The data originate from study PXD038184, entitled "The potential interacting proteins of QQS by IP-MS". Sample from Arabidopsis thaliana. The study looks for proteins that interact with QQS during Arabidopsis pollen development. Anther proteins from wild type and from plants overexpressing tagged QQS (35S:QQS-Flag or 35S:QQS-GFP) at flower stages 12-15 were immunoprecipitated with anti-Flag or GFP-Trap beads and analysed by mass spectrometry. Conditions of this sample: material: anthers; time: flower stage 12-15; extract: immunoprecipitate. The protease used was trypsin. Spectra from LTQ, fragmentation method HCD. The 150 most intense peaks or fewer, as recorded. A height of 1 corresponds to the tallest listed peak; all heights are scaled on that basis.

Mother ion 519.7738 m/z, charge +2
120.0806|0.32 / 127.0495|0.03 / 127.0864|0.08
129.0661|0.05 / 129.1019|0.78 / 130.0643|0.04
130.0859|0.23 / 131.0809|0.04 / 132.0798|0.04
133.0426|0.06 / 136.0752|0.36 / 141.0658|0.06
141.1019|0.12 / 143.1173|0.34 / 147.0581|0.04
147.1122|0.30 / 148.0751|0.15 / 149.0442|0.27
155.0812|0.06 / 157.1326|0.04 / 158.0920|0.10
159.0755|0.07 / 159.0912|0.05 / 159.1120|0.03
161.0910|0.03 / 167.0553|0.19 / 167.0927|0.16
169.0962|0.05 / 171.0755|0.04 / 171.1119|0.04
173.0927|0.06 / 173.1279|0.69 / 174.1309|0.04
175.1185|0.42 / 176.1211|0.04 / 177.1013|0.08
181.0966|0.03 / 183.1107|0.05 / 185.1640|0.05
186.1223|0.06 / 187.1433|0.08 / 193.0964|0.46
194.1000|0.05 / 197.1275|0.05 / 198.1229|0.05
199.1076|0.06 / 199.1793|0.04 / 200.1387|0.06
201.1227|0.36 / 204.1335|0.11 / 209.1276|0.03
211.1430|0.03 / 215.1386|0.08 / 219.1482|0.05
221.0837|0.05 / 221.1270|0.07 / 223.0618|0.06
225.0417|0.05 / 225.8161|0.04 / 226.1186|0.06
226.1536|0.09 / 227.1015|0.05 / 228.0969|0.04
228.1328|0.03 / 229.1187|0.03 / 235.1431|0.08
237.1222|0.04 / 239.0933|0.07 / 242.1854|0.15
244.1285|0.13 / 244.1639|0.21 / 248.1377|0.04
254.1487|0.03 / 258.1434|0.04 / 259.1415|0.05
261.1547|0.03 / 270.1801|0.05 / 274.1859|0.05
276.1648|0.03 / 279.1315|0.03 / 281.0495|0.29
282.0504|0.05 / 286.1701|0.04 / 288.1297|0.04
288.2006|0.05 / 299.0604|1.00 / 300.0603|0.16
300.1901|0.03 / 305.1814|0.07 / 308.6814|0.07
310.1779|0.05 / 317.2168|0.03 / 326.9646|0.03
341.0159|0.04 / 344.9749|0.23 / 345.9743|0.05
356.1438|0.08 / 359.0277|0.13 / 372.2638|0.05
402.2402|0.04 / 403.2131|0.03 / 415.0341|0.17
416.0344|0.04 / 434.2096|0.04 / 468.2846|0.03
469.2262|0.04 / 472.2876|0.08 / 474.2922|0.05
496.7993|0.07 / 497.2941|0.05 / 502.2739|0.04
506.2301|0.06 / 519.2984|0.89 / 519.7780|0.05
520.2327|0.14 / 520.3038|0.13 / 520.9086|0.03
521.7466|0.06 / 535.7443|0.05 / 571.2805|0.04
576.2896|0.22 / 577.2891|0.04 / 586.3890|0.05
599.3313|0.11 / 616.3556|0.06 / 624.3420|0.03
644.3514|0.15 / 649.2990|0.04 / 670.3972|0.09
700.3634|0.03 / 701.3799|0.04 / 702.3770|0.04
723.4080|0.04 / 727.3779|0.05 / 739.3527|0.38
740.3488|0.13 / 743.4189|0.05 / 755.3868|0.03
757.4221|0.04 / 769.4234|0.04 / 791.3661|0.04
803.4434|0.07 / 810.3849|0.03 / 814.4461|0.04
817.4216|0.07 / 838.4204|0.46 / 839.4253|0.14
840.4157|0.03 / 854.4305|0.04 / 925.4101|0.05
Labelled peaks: y1 +R (175.1185), y2 +V (274.1859), y3 +Q (402.2402), y4 +C(pam) (576.2896), y5 +Y (739.3527), y6 +V (838.4204), b2 +SI (201.1227), b3 +V (300.1901), y1-17 (158.0920), b2-18 (183.1107), a2 (173.1279), imm Y (136.0752), a2 13C (174.1309), y1 13C (176.1211), y4 13C (577.2891), y6 13C (839.4253)
Peptide call: SIVYC(pam)QVR
ID confidence: 0.90
Formula: C45H75N13O13S; Calculated monoisotopic mass: 1037.5328 Da; Bonds covered: 6 of 7; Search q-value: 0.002; Order not fixed by the main ion series: S1-I2